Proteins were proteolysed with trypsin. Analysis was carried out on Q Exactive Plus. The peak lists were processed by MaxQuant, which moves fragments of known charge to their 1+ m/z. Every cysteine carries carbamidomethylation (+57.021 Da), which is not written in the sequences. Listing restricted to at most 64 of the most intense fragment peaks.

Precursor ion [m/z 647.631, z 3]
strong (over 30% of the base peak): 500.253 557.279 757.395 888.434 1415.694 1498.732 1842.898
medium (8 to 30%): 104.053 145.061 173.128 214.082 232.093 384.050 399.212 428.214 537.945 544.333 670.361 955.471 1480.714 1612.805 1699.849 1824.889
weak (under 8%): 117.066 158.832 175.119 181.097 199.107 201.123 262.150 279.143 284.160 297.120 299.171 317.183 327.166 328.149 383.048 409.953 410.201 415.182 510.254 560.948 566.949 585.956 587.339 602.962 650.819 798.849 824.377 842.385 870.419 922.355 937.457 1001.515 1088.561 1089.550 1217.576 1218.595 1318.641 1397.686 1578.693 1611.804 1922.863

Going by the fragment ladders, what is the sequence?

Neutral mass 1939.871 Da (precursor m/z 647.631, 3+).

Start at 19.018 (water plus a proton) and follow the y series from the C-terminus:
y1 175.119: +156.101 = R
y2 262.150: +87.031 = S
y3 399.212: +137.062 = H
y4 500.253: +101.041 = T
y5 557.279: +57.026 = G
y6 670.361: +113.082 = L/I
y7 757.395: +87.034 = S
y8 888.434: +131.039 = M
y9 1001.515: +113.081 = L/I
y10 1088.561: +87.046 = S
y12 1318.641: +230.080 = perhaps E + T (order unknown)
y13 1415.694: +97.053 = P
Delta mass, final y ion to intact peptide (MH+): 525.18 = an unassigned stretch

b series (read from the N-terminus; start 1.007, a proton):
b2 145.061: +144.054 = perhaps G + S (order unknown)
b3 232.093: +87.032 = S

Joining the ladders at b 232.093 and y 1415.694: 294.10 = perhaps F + M(+15.99), or M + Y (order unknown)

Result: <144.054>S<294.10>P<230.080>SLMSLGTHSR, incomplete where a mass is shown. Leu and Ile weigh the same, so both are written L.

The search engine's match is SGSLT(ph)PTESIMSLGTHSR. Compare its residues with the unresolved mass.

144.054 Da is SG, whose residues add up to 144.053.
294.10 Da is LT(ph), whose residues add up to 294.098.
230.080 Da is TE, whose residues add up to 230.090.
Whole peptide: calculated 1939.871 Da, measured 1939.871.

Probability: 90%
Could also be: SGSLTPT(ph)ESIMSLGTHSR - 5%
Peak annotations (best match):
- 104.053: M immonium
- 117.066: a2
- 145.061: b2
- 173.128: SL-CO internal
- 175.119: y1
- 181.097: PT-H2O internal
- 199.107: PT internal
- 201.123: SL internal
- 214.082: b3-H2O
- 232.093: b3
- 262.150: y2
- 279.143: y5²⁺
- 327.166: b4-H2O
- 328.149: PTE internal
- 399.212: y3
- 415.182: PTES internal
- 428.214: b5-H3PO4
- 500.253: y4
- 557.279: y5
- 650.819: y12-H2O²⁺
- 670.361: y6
- 757.395: y7
- 798.849: y14²⁺
- 842.385: b9-H3PO4
- 870.419: y8-H2O
- 888.434: y8
- 922.355: b9-H2O
- 955.471: b10-H3PO4
- 1001.515: y9
- 1088.561: y10
- 1318.641: y12
- 1397.686: y13-H2O
- 1415.694: y13
- 1498.732: y14-H3PO4
- 1578.693: y14-H2O
- 1611.804: y15-H3PO4
- 1612.805: y15-H3PO4 isotope